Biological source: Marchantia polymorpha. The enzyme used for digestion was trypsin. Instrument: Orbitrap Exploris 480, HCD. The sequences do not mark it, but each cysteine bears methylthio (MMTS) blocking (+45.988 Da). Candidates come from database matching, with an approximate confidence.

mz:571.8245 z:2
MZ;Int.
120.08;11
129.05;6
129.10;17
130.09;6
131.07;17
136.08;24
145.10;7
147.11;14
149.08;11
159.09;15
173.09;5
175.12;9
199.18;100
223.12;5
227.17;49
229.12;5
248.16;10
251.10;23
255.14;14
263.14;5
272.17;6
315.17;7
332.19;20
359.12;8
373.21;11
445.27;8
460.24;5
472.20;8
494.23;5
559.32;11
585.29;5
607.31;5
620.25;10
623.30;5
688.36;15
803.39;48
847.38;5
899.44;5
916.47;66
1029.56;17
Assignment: ILLDENLNAK (very strong)
Formula: C50H87N13O17; Calculated mass: 1141.6343 Da; Mass error: +0.1 ppm; Bond coverage: 8 of 9; Specificity: one end was not made by the enzyme
Marked peaks: {"a2": 199.18, "y8": 916.47, "b2": 227.17, "y7": 803.39, "y3": 332.19, "y1-H2O": 129.10, "y9": 1029.56, "y6": 688.36, "y1": 147.11, "y5": 559.32, "int. LDEN": 472.20, "y4": 445.27, "int. DEN": 359.12, "y3-NH3": 315.17, "y1-NH3": 130.09, "y8-NH3": 899.44, "int. LD": 229.12}